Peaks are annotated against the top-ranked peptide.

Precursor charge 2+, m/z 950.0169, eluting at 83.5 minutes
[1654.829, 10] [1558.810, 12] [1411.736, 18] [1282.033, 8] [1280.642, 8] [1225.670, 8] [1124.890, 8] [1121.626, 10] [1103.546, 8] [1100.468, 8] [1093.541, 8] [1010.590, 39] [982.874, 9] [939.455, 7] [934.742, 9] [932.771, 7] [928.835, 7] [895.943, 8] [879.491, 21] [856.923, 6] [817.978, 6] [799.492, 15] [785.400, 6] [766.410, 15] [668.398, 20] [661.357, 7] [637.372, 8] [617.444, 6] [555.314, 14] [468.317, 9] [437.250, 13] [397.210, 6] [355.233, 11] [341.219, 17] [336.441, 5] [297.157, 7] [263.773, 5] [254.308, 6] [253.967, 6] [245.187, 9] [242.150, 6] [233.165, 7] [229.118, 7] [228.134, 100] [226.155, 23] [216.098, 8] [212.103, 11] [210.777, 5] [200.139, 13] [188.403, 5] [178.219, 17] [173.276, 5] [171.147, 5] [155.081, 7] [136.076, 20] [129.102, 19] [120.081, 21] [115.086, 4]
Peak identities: {"y2": 245.187, "y7": 799.492, "y9": 1010.590, "y11": 1225.670, "y13": 1411.736, "y14": 1558.810, "b2": 228.134, "b3": 341.219, "b15": 1654.829, "y10-NH3": 1121.626, "a2": 200.139, "int. PNPK": 437.250, "int. PKTVE": 555.314, "int. PKTVEL": 668.398, "imm(F)": 120.081}
Likeliest peptide: LNIFGESQPNPKTVELL (very likely)
Modifications: none
Theoretical neutral mass: 1898.0149 Da
Error: +2.3 ppm
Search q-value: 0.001
From protein: Electrogenic aspartate/glutamate antiporter SLC25A13, mitochondrial (SLC25A13, Q9UJS0)
Protein positions: 45-61
Residues the ladder does not order: L1-N2, G5-E6, S7-Q8, P9-N10, P11-E15

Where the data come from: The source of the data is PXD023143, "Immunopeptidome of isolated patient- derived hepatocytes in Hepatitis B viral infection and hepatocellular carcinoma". The sample was obtained from Homo sapiens. Sample conditions: extract: HLA-I bound peptides (immunoprecipitation). The peptides were measured without protease digestion. Acquisition details: instrument Orbitrap Fusion Lumos, fragmentation HCD.